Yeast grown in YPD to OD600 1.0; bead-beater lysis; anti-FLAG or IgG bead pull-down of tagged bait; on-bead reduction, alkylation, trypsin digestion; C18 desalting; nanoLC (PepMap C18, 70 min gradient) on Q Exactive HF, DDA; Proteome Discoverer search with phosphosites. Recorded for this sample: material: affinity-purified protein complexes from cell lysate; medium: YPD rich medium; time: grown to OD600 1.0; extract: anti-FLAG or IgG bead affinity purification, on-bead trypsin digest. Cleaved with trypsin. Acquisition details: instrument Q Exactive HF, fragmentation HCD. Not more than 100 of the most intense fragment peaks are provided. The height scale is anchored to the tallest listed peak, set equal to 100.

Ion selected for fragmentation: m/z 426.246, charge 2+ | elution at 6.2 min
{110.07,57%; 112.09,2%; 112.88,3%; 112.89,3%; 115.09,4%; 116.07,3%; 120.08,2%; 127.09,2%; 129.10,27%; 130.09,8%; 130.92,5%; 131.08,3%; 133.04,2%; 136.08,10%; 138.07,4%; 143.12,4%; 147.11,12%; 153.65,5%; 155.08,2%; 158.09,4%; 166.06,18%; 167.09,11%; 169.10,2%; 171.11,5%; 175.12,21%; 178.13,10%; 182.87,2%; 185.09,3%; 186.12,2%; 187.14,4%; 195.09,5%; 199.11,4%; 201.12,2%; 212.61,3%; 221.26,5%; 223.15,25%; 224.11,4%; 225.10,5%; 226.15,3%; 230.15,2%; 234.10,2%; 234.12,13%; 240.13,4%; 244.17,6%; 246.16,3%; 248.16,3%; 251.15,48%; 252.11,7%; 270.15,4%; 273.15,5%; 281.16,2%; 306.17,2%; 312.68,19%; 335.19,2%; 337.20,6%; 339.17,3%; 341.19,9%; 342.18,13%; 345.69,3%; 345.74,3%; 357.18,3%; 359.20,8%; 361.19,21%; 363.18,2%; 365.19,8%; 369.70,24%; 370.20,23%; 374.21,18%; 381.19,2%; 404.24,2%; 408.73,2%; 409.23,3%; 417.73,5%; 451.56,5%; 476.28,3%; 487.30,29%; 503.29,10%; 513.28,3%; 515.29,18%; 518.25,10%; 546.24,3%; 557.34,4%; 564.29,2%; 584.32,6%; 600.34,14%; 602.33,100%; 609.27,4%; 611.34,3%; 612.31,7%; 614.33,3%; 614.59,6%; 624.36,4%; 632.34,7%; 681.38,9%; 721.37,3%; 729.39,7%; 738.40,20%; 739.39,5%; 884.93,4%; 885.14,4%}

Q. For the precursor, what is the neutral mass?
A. The expression (m/z − 1.00728) × 2 evaluates to 850.477 Da.

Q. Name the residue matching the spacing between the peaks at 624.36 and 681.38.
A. A difference of 57.02 is observed; it matches glycine (G), residue mass 57.02.

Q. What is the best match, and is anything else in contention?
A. LGGHIQAR
Estimated probability: 99%

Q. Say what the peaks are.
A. imm H at 110.07 | imm R-NH3 at 112.09 | a2 at 143.12 | y1-NH3 at 158.09 | b2 at 171.11 | y1 at 175.12 | y2 at 246.16 | internal GGH at 252.11 | y5^2+ at 312.68 | a4 at 337.20 | y6^2+ at 341.19 | y7-NH3^2+ at 361.19 | b4 at 365.19 | y7^2+ at 369.70 | y3 at 374.21 | precursor-NH3^2+ at 417.73 | y4 at 487.30 | y5 at 624.36 | y6 at 681.38 | y7-NH3 at 721.37 | y7 at 738.40

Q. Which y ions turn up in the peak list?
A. y1, y2, y3, y4, y5, y6 and y7.

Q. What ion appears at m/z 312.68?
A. The ion observed at m/z 312.68 is y5^2+. It represents the last 5 residues (HIQAR), charge 2+.

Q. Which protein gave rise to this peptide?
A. Small COPII coat GTPase SAR1 (SAR1, P20606), residues 74 to 81.